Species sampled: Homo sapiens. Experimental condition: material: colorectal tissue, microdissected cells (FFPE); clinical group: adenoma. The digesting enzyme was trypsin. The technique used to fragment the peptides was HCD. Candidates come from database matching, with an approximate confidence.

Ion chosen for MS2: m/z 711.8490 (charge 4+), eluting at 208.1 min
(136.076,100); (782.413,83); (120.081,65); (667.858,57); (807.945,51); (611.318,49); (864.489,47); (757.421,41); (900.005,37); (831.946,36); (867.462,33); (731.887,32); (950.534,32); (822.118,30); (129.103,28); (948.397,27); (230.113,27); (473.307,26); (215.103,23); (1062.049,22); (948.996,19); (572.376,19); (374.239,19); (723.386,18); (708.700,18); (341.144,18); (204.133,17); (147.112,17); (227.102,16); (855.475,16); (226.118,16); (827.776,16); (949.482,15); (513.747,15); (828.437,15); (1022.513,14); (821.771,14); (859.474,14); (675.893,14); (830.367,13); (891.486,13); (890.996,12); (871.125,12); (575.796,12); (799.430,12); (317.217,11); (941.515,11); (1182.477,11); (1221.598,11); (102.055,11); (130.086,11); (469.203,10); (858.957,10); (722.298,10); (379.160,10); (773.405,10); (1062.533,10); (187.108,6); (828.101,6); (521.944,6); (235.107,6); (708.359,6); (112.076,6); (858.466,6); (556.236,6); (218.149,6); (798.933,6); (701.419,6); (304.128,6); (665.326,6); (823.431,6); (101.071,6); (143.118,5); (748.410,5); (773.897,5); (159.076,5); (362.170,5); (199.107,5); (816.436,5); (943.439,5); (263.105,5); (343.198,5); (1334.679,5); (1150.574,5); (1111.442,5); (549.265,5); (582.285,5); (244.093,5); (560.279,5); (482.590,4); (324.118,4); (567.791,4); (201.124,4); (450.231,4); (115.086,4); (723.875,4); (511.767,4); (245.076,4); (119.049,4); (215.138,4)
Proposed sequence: ASYGVEDPEYAVTQLAQTTMRSELGK
Confidence: secure
Not ruled out: none found
Calculated monoisotopic mass: 2843.3647 Da; Error: +0.8 ppm; Matched intensity: 48%; Cleavages seen: 15 of 25; Protein: Stomatin-like protein 2, mitochondrial (STOML2, Q9UJZ1); Taxon: Homo sapiens; Neutral mass: 2843.367 Da; Order not shown by the fragments: A1-S2, Y3-G4, V5-D7, P8-E9, T18-E23
Fragment matches: 147.11: y1, 204.13: y2, 317.22: y3, 511.77: y9++, 1150.57: y10, 575.80: y10++, 611.32: y11++, 667.86: y12++, 731.89: y13++, 782.41: y14++, 521.94: y14+++, 831.95: y15++, 867.46: y16++, 949.00: y17++, 1062.05: y19++, 708.36: y19+++, 159.08: b2, 379.16: b4, 722.30: b7, 948.40: b9, 1111.44: b10, 1182.48: b11, 129.10: y1-H2O, 130.09: y1-NH3, 187.11: y2-NH3, 773.41: y14-H2O++, 773.90: y14-NH3++, 823.43: y15-NH3++, 858.47: y16-H2O++, 858.96: y16-NH3++, 304.13: b3-H2O, 199.11: int. PE-CO, 201.12: int. VT, 227.10: int. PE, 230.11: int. TQ, 235.11: int. YA, 245.08: int. ED, 343.20: int. TQL, 101.07: Imm-Q, 102.06: Imm-E, 136.08: Imm-Y